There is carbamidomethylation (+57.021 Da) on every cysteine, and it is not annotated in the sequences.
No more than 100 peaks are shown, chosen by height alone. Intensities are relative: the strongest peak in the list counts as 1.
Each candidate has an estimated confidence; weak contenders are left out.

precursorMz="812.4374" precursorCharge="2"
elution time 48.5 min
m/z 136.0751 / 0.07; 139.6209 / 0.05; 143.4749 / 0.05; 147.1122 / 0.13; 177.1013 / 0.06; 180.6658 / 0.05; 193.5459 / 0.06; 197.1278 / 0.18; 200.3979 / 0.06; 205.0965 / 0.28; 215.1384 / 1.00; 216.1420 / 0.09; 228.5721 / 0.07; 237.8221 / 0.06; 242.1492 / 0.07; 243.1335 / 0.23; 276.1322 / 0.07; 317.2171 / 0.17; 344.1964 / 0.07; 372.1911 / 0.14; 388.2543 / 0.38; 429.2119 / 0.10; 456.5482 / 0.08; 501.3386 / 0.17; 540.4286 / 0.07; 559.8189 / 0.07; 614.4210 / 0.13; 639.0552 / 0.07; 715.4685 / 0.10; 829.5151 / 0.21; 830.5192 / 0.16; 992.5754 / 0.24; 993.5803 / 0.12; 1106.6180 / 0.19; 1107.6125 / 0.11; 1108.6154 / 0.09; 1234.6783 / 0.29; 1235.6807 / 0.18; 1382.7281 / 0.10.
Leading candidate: EIFGANYNTLLAGIK - near certain, 99%
Modifications: none
Molecular formula: C75H118N18O22
Precursor error: -4.0 ppm
Explained intensity: 82%
Bond coverage: 11 of 14
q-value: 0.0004
From protein: SusC-like TonB-dependent receptor (Fjoh_4814, A5FAF5)
Position in protein: 276-290
Taxon: Flavobacterium johnsoniae
Neutral mass: 1622.860 Da
Peak annotations: immonium Y at 136.0751, y1 at 147.1122, int(FG-28) at 177.1013, int(FG) at 205.0965, a2 at 215.1384, a2 M+1 at 216.1420, int(LAG) at 242.1492, b2 at 243.1335, int(FGA) at 276.1322, y3 at 317.2171, b3-18 at 372.1911, y4 at 388.2543, b4-18 at 429.2119, y5 at 501.3386, y6 at 614.4210, y7 at 715.4685, y8 at 829.5151, y8 M+1 at 830.5192, y9 at 992.5754, y9 M+1 at 993.5803, y10 at 1106.6180, y10 M+1 at 1107.6125, y10 M+2 at 1108.6154, y12 at 1234.6783, y12 M+1 at 1235.6807

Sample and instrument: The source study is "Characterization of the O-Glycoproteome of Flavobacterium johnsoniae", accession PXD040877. Biological source: Flavobacterium johnsoniae UW101. Sample details: strain: UW101; extract: SDS-PAGE gel bands, trypsin digest. Protease used: trypsin. What were the spectra measured on? Orbitrap Fusion Lumos.